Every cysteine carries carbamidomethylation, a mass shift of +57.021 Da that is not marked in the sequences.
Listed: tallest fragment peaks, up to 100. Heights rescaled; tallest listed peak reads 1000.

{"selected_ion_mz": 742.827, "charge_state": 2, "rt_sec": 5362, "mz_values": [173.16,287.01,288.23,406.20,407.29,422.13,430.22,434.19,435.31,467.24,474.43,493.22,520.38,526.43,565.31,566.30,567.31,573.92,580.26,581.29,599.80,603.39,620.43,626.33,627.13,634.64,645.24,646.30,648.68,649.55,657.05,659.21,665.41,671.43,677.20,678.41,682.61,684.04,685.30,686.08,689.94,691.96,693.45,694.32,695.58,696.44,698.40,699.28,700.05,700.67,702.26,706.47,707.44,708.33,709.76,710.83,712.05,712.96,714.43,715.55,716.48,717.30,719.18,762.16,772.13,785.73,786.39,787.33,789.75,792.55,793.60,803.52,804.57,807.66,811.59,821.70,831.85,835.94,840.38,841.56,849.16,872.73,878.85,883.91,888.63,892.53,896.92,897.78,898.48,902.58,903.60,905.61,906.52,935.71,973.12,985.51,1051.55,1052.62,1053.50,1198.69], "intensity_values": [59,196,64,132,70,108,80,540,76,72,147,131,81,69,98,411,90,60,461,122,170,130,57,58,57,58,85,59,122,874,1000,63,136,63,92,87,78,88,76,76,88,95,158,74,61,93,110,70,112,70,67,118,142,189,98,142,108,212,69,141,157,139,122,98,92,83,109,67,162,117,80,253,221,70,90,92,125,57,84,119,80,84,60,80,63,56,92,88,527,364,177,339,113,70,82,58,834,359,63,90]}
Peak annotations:
- y3 +CDK, 422.13
- y4 +A, 493.22
- y5 +S, 580.26
- y6 +L, 693.45
- y7 +F, 840.38
- y9 +PN, 1051.55
- y9(2+), 526.43
- y10 +F, 1198.69
- y10(2+), 599.80
- y11(2+) +N, 657.05
- b1 +(carb)-E, 173.16
- b2 +N, 287.01
- b3 +F, 434.19
- b5 +PN, 645.24
- b6 +F, 792.55
- b7 +L, 905.61
- a3, 406.20
- b3 iso1, 435.31
- y5 iso1, 581.29
- y6 iso1, 694.32
- b7 iso1, 906.52
- y9 iso1, 1052.62
Proposed sequence: (carb)-ENFPNFLSACDK (very likely)
Mods: carbamylation on the N-terminus
Molecular formula: C64H93N17O22S
Theoretical neutral mass: 1483.6402 Da
Backbone bonds with an ion: 8 of 11
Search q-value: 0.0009
Measured neutral mass: 1483.639 Da

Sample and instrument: The sample was obtained from Homo sapiens. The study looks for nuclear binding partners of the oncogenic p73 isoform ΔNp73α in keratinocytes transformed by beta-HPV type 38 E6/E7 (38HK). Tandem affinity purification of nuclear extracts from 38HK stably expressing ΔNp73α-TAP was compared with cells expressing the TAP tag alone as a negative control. Sample conditions: strain: 38HK (HPV38 E6/E7-transformed keratinocytes); material: nuclear protein extract; extract: tandem affinity purification (IgG then calmodulin). Digestion enzyme: trypsin. Fragmentation by CID; spectra measured on LTQ Orbitrap Elite. Fragment tolerance: 0.5 m/z.